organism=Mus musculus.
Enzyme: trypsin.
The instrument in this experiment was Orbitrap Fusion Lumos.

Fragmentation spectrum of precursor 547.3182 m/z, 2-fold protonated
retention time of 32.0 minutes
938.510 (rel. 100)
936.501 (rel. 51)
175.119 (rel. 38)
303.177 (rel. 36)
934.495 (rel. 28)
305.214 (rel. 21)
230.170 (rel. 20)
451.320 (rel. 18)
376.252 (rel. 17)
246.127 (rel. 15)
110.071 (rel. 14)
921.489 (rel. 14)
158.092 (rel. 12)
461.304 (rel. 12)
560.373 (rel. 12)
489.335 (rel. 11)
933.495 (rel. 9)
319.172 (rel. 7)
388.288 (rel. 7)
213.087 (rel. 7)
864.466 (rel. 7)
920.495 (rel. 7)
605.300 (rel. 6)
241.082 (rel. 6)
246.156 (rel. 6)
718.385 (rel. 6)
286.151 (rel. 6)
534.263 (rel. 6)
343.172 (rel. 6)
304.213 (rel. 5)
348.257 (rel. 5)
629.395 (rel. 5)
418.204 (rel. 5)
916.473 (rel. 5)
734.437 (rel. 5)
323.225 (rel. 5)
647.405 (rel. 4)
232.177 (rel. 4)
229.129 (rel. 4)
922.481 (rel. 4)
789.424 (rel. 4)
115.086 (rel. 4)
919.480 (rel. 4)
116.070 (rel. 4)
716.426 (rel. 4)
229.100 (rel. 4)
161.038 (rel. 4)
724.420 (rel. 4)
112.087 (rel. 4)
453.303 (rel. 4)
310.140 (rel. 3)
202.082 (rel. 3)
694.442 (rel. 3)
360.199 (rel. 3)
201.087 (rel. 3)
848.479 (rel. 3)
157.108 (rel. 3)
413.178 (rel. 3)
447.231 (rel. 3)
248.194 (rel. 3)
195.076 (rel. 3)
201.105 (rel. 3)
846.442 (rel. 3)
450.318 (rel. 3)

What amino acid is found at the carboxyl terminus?
Arginine (R)

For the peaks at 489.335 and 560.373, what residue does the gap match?
With a residue mass of 71.037, alanine (A) matches the gap of 71.038.

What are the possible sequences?
[+304.2071]-ALASSNAR
Confidence in the match: 99%

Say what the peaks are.
175.119 -> y1, 305.214 -> whole tag, 376.252 -> b1, 158.092 -> y1-NH3, 560.373 -> b3, 489.335 -> b2, 605.300 -> y6, 246.156 -> y2, 718.385 -> y7, 534.263 -> y5, 343.172 -> y3-NH3, 348.257 -> a1, 629.395 -> b4-H2O, 734.437 -> b5, 647.405 -> b4, 229.129 -> y2-NH3, 716.426 -> b5-H2O, 112.087 -> imm R-NH3, 360.199 -> y3, 848.479 -> b6, 157.108 -> y1-H2O, 447.231 -> y4